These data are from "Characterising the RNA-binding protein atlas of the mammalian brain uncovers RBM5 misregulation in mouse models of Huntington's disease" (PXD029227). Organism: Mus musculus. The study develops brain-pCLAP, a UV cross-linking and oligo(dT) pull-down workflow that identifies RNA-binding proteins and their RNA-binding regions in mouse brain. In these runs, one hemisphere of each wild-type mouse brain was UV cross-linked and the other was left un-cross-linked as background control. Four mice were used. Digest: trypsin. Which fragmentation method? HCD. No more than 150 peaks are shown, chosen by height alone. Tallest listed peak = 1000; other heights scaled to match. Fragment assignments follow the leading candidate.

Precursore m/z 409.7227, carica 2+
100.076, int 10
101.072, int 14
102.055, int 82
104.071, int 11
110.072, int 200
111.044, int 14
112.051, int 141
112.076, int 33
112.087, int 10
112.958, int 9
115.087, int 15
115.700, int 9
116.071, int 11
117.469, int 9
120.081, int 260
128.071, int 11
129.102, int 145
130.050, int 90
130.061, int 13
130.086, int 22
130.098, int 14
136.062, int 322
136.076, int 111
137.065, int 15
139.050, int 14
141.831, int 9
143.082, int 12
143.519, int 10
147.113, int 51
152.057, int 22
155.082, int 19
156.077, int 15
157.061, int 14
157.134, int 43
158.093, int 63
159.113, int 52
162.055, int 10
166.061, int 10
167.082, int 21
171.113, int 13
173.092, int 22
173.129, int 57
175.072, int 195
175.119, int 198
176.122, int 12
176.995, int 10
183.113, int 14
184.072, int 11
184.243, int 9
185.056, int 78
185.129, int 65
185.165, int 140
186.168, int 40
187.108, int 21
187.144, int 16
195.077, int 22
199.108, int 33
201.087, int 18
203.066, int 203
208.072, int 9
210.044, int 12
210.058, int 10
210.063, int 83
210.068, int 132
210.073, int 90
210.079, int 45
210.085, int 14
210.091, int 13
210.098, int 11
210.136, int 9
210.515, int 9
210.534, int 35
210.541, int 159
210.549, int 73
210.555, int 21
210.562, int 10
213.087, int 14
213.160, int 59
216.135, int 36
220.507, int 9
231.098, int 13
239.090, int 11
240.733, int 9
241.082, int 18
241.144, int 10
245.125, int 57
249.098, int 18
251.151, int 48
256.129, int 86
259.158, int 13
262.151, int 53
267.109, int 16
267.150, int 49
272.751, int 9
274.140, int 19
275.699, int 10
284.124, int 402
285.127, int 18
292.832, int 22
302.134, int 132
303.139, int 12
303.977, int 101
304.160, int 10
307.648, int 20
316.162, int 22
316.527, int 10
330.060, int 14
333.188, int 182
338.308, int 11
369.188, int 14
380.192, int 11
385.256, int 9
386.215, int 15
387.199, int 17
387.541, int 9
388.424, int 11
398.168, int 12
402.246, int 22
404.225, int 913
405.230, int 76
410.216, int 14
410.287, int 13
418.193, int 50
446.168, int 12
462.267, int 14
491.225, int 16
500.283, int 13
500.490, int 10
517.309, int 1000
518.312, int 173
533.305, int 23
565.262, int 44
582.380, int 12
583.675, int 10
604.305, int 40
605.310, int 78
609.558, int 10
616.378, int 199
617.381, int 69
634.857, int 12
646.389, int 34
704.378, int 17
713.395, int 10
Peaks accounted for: 175.119 (y1 +R); 262.151 (y2 +S); 333.188 (y3 +A); 404.225 (y4 +A); 517.309 (y5 +L); 259.158 (y5++); 616.378 (y6 +V); 203.066 (b2 +DS); 302.134 (b3 +V); 158.093 (y1-NH3); 245.125 (y2-NH3); 316.162 (y3-NH3); 386.215 (y4-H2O); 387.199 (y4-NH3); 500.283 (y5-NH3); 185.056 (b2-H2O); 284.124 (b3-H2O); 175.072 (a2); 274.140 (a3); 115.087 (internal AA-CO); 143.082 (internal AA); 157.134 (internal LA-CO); 159.113 (internal SV-CO); 185.129 (internal LA); 185.165 (internal VL-CO); 187.108 (internal SV); 213.160 (internal VL); 112.087 (Imm-R-NH3); 176.122 (y1 isotope); 186.168 (internal VL-CO isotope); 285.127 (b3-H2O isotope); 303.139 (b3 isotope); 405.230 (y4 isotope); 518.312 (y5 isotope); 617.381 (y6 isotope)
Ranking:
1. DSVLAASR (prob. 0.99)
PTMs: none
Chemical formula: C33H59N11O13
Theoretical neutral mass: 817.4294 Da
Mass error: +1.8 ppm
Explained intensity: 55%
Bond coverage: 6 of 7
Species: Mus musculus
Residues whose order the peaks leave open: D1-S2